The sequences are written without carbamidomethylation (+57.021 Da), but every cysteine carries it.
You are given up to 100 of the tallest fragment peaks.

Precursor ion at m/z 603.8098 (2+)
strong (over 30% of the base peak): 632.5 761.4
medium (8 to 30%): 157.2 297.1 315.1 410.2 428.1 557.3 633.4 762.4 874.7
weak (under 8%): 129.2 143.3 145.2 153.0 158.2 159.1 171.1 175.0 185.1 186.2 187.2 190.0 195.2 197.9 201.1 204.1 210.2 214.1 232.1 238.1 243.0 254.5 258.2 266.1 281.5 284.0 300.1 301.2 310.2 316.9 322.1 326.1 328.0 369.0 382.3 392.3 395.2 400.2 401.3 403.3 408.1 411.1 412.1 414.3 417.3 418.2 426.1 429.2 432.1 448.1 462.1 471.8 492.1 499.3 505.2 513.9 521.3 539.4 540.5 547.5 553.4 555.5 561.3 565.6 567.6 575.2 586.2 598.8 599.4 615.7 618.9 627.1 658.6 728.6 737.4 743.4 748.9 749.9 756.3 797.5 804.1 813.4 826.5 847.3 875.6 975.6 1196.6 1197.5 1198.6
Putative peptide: SGSTLEPNVFR
Probability: 99%
Formula: C52H83N15O18
Precursor error: +0.8 ppm
Intensity explained: 44%
Cleavages seen: 6 of 10
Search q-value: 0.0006
Taxon: Methylorubrum extorquens
What each peak is:
145.2	b2
157.2	y1-H2O
232.1	b3
315.1	b4-H2O
322.1	y2
557.3	b6-H2O
575.2	b6
632.5	y5
633.4	y5 isotope
743.4	y6-H2O
761.4	y6
762.4	y6 isotope
874.7	y7
875.6	y7 isotope
975.6	y8

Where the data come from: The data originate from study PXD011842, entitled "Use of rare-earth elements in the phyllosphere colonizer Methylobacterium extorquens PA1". The biological source of the sample is Methylorubrum extorquens PA1. Conditions of this sample: strain: PA1; material: bacterial cells. Peptides were generated by digestion with trypsin. Tandem mass spectra were obtained on Orbitrap Fusion by means of HCD fragmentation. Fragments were measured at unit resolution, so match them within 0.5 m/z.